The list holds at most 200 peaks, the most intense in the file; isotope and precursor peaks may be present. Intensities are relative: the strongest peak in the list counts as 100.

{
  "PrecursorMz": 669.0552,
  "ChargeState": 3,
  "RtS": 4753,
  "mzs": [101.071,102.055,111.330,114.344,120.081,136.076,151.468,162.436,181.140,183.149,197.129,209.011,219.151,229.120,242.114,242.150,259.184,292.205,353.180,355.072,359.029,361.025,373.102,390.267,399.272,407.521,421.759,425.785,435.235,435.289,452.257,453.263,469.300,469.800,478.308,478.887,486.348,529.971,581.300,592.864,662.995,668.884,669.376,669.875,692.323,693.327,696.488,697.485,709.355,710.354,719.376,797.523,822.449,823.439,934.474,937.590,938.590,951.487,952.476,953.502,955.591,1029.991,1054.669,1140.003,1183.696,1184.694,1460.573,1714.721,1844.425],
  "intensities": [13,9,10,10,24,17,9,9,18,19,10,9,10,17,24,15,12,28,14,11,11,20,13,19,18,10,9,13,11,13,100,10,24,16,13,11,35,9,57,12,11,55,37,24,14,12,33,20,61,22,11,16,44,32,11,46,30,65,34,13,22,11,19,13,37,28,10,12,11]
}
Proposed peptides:
* LR(+6)PIPITASVEIQEPSSR(+6): almost certain, 99%
Calculated monoisotopic mass: 2004.1406 Da; Share of listed intensity explained: 62%; Backbone bonds with an ion: 11 of 17; From protein: Integrin alpha-6 (ITGA6, P23229); Residues: 616-633; Neutral mass: 2004.144 Da; Order not fixed by the main ion series: L1-I4, A8-S9, P15-S17
Assignments:
ion	m/z
y1	181.14
y4	452.26
y5	581.30
y6	709.36
y7	822.45
y8	951.49
b4	486.35
b5 2+	292.21
b6	696.49
b7	797.52
b7 2+	399.27
b9	955.59
b9 2+	478.31
b10	1054.67
b11	1183.70
y4-NH3	435.24
y6-NH3	692.32
y8-NH3	934.47
b2-NH3	259.18
b7-H2O 2+	390.27
b8-H2O 2+	425.79
b9-H2O	937.59
b9-H2O 2+	469.30
internal-VE	229.12
internal-IQ	242.15
immonium Q	101.07
immonium E	102.06
y4 13C	453.26
b9-H2O 2+ 13C	469.80
y6-NH3 13C	693.33
b6 13C	697.49
y6 13C	710.35
b9-H2O 13C	938.59
b11 13C	1184.69

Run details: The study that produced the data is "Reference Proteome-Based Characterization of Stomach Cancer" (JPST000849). The biological material was derived from Homo sapiens. The sample: strain: SNU-1; material: cells; health: stomach cancer; fraction: fraction 7. Enzyme: trypsin. MS2 spectra: HCD, acquired on Q Exactive.